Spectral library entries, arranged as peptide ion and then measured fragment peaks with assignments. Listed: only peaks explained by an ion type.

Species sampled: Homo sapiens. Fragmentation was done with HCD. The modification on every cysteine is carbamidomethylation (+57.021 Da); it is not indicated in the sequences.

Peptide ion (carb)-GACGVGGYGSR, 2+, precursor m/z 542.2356
101.035	10	b1
112.087	4	imm. R-NH3
133.043	53	imm. C(cam)
136.076	12	imm. Y
144.077	5	a2
158.092	7	y1-NH3
172.072	26	b2
175.119	18	y1
190.065	3	int(CG-CO)
218.059	17	int(CG)
232.075	5	int(AC)
245.124	3	y2-NH3
262.151	3	y2
289.097	8	int(ACG)
302.145	7	y3-NH3
317.127	10	int(CGV)
319.172	11	y3
332.102	9	b3
389.124	13	b4
447.697	2	y9-H2O^2
448.192	4	y9-NH3^2
465.210	2	y4-NH3
482.237	5	y4
539.257	15	y5
578.268	4	y6-H2O
579.253	6	y6-NH3
596.278	100	y6
695.346	17	y7
735.344	3	y8-NH3
752.367	54	y8
912.397	7	y9
Conf.: high, 99%

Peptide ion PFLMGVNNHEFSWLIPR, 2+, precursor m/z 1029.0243
110.072	8	imm. H
120.080	7	imm. F
175.118	29	y1
217.133	63	a2
245.128	71	b2
255.144	10	y2-NH3
272.171	100	y2
358.214	59	b3
385.256	29	y3
645.349	9	b6
684.417	10	y5
771.446	27	y6
784.901	14	y13^2
850.425	28	y14^2
918.512	29	y7
1020.516	27	prec-NH3^2
1047.559	36	y8
1184.620	30	y9
1298.669	16	y10
1412.702	43	y11
1568.792	30	y13
1699.850	12	y14
Conf.: high, 99%